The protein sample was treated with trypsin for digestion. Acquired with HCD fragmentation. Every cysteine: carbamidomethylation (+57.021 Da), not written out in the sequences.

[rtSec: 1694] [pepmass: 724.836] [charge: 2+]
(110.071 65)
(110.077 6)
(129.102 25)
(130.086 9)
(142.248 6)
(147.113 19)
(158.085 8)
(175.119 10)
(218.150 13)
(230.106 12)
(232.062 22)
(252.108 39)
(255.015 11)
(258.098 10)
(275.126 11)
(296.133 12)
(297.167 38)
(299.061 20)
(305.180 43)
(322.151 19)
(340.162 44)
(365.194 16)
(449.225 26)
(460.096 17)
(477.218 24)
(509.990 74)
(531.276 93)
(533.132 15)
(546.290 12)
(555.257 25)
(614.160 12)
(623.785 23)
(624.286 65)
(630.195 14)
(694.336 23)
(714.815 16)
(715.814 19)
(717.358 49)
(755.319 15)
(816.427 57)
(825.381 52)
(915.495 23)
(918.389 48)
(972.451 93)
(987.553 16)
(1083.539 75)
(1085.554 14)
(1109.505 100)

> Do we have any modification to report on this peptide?
The answer is no.

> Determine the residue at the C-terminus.
Lysine, symbol K.

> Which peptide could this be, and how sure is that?
#1 TTHHFMYPESAK (prob. 99%)

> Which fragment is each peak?
110.071  imm H
129.102  y1-H2O
130.086  y1-NH3
147.113  y1
218.150  y2
275.126  HH internal
305.180  y3
322.151  b3-H2O
340.162  b3
449.225  a4
477.218  b4
531.276  y5
555.257  y9²⁺
623.785  y10²⁺
624.286  b5
694.336  y6
755.319  b6
825.381  y7
918.389  b7
972.451  y8
1109.505  y9